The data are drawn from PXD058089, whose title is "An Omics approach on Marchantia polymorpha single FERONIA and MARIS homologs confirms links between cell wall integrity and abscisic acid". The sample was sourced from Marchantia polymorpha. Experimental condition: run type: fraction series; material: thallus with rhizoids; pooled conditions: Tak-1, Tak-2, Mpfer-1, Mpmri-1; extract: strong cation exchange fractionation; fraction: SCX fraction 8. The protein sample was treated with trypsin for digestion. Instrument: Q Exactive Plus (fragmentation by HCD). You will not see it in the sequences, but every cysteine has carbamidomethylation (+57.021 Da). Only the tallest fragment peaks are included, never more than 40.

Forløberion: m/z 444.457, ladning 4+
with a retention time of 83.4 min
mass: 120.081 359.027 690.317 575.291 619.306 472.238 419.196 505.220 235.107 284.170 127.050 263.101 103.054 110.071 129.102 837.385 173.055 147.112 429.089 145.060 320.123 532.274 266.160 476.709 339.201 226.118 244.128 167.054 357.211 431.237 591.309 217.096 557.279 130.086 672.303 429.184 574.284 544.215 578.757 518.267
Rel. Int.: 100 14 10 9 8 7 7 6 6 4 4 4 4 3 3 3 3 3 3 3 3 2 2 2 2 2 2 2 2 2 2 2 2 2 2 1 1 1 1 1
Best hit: DKLDFFGDFDGSFHK, firm
Modifications: none | Calculated monoisotopic mass: 1773.7999 Da | Intensity explained: 88% | Bonds covered: 13 of 14 | Observed mass: 1773.799 Da | Order not fixed by the main ion series: D1-K2
Ions assigned: {"y1": 147.112, "y2": 284.170, "y3": 431.237, "y4": 518.267, "y5": 575.291, "y6": 690.317, "y7": 837.385, "y7 2+": 419.196, "y8 2+": 476.709, "y9 2+": 505.220, "y10 2+": 578.757, "b2": 244.128, "b3": 357.211, "b4": 472.238, "b5": 619.306, "y1-H2O": 129.102, "y1-NH3": 130.086, "y2-H2O": 266.160, "y5-H2O": 557.279, "y6-H2O": 672.303, "b2-H2O": 226.118, "b3-H2O": 339.201, "a5": 591.309, "GS-H2O internal": 127.050, "GS internal": 145.060, "GD internal": 173.055, "SF-H2O internal": 217.096, "SF internal": 235.107, "DF internal": 263.101, "FGD internal": 320.123, "GSFH internal": 429.184, "immonium H": 110.071, "immonium F": 120.081}